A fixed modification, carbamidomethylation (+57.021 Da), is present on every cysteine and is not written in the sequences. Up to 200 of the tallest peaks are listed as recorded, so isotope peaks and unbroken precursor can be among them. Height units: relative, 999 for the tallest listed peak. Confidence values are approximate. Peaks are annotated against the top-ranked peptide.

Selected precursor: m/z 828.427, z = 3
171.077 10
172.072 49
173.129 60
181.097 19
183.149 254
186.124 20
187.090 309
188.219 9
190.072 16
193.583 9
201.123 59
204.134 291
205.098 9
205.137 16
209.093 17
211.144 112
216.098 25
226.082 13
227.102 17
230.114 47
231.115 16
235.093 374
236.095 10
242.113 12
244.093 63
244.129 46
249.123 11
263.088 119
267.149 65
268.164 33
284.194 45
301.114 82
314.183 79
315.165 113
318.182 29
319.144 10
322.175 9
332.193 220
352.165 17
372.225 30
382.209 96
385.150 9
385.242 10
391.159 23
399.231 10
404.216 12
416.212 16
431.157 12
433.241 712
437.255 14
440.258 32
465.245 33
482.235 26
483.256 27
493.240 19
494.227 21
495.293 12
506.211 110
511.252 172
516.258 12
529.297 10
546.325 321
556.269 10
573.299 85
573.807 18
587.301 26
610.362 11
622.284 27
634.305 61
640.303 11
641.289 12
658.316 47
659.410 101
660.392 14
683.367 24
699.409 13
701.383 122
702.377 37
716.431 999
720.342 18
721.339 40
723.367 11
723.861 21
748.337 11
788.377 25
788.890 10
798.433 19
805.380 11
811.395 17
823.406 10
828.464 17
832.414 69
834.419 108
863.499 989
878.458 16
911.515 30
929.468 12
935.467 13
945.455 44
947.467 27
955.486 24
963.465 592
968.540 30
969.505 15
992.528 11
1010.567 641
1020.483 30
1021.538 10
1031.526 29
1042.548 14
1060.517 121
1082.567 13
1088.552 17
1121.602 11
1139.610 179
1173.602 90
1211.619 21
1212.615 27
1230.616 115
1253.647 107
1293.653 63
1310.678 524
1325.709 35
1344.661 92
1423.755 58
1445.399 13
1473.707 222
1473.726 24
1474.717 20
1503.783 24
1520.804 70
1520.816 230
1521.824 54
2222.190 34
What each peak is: [(204.134, "y2"), (332.193, "y3"), (433.241, "y4"), (546.325, "y5"), (659.410, "y6"), (716.431, "y7"), (863.499, "y8"), (1010.567, "y9"), (1139.610, "y10"), (1253.647, "y11"), (1310.678, "y12"), (1423.755, "y13"), (1520.816, "y14"), (263.088, "b2"), (506.211, "b4"), (634.305, "b5"), (721.339, "b6"), (834.419, "b7"), (963.465, "b8"), (482.235, "b8^2+"), (1060.517, "b9"), (1173.602, "b10"), (587.301, "b10^2+"), (1230.616, "b11"), (1344.661, "b12"), (1473.707, "b13"), (186.124, "y2-H2O"), (314.183, "y3-H2O"), (315.165, "y3-NH3"), (416.212, "y4-NH3"), (529.297, "y5-NH3"), (699.409, "y7-NH3"), (1121.602, "y10-H2O"), (1293.653, "y12-NH3"), (1503.783, "y14-NH3"), (187.090, "b3-H2O^2+"), (352.165, "b6-H2O^2+"), (945.455, "b8-H2O"), (1212.615, "b11-H2O"), (235.093, "a2"), (935.467, "a8"), (172.072, "internal GN"), (173.129, "internal SI-CO"), (183.149, "internal PL-CO"), (201.123, "internal SI"), (205.098, "internal FG"), (209.093, "internal EP-H2O"), (211.144, "internal PL"), (216.098, "internal NE-CO"), (226.082, "internal NE-H2O"), (227.102, "internal EP"), (230.114, "internal TQ"), (244.093, "internal NE"), (244.129, "internal KD"), (268.164, "internal PLG"), (301.114, "internal GNE"), (318.182, "internal FGL"), (372.225, "internal KDK"), (382.209, "internal PLGN"), (385.242, "internal GLIT"), (391.159, "internal NEF"), (511.252, "internal PLGNE"), (658.316, "internal PLGNEF"), (205.137, "y2 M+1"), (231.115, "internal TQ M+1"), (236.095, "a2 M+1"), (1474.717, "b13 M+1"), (1521.824, "y14 M+1")]
Potential peptides:
1. MMKDKSIEPLGNEFFGLITQGK | very high, 99%
Matched intensity: 86%; Bond coverage: 18 of 21; Protein's organism: Nitrososphaera viennensis; Order not fixed by the main ion series: K3-D4, G21-K22

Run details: The sample material stems from Nitrososphaera viennensis EN76. Conditions of this sample: strain: EN76; material: cells; treatment: copper limitation (TETA chelator); time: 13 days; extract: TRIzol protein extract. Enzyme: trypsin. Analysis was carried out on Q Exactive Plus. These are deconvoluted peaks, so an ion of higher charge, the precursor included, can appear at its 1+ m/z.